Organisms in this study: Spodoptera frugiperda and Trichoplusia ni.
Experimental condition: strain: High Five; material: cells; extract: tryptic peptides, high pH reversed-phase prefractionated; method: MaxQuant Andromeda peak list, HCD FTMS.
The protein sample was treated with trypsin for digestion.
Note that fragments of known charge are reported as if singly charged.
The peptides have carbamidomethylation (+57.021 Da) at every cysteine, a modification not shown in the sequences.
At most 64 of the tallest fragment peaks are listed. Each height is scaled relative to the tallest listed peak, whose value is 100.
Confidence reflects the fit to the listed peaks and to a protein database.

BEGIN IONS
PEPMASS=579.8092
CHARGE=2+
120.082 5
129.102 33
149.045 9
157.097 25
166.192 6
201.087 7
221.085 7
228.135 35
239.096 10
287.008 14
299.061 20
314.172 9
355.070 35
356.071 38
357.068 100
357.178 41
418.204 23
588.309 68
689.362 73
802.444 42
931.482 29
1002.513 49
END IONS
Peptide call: [Carbamyl]-IAELTGIAGDR - probable, 85%
Molecular formula: C48H83N15O18
Calculated mass: 1157.6041 Da
Precursor error: -0.2 ppm
Explained intensity: 64%
Backbone bonds with an ion: 6 of 10
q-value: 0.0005
Order not shown by the fragments: G6-I7, A8-R11
Peak annotations: 129.102 = a_1 | 157.097 = b_1 | 201.087 = int. AE | 228.135 = b_2 | 314.172 = int. AEL | 357.178 = b_3 | 418.204 = y_4 | 588.309 = y_6 | 689.362 = y_7 | 802.444 = y_8 | 931.482 = y_9 | 1002.513 = y_10